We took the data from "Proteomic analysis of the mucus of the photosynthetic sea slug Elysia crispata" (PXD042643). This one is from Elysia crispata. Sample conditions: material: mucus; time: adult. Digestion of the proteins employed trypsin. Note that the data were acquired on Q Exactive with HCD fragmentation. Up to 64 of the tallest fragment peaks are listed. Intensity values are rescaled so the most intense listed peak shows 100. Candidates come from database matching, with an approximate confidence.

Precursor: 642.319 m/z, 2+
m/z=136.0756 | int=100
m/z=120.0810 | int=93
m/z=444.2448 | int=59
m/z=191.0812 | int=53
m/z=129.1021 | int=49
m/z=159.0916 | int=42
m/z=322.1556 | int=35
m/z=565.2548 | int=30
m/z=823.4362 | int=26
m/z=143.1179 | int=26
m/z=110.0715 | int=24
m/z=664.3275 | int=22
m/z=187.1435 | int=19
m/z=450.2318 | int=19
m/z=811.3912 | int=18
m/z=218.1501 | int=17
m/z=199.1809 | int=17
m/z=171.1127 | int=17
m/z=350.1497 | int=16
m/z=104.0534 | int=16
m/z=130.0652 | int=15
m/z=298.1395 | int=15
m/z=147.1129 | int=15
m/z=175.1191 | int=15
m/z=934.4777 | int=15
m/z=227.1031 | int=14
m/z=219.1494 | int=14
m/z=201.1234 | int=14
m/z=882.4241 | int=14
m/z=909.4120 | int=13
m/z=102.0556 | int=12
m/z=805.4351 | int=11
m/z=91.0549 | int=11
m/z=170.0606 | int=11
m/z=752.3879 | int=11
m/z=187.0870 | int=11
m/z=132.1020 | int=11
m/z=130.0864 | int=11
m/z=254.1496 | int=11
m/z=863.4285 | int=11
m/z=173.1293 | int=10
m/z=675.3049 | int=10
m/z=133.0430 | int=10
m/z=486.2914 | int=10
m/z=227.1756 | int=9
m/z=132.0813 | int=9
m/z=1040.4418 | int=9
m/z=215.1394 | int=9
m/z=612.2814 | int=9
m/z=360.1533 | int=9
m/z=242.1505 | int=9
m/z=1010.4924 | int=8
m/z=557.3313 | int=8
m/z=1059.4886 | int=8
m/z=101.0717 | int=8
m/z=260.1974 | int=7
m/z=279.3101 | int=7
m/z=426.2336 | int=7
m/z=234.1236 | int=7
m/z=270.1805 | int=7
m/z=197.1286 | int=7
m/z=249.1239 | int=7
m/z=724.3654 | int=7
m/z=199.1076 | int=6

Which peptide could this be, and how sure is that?
YWETFLPEAK (very strong)

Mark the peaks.
E immonium 102.0556, F immonium 120.0810, y1-18 129.1021, y1-17 130.0864, Y immonium 136.0756, y1 147.1129, W immonium 159.0916, y2-17 201.1234, y2 218.1501, int. PEA 298.1395, a2 322.1556, b2 350.1497, y4-18 426.2336, y4 444.2448, y5 557.3313, y8 934.4777

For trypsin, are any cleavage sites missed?
Count: 0.

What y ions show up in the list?
y1, y2, y4, y5 and y8.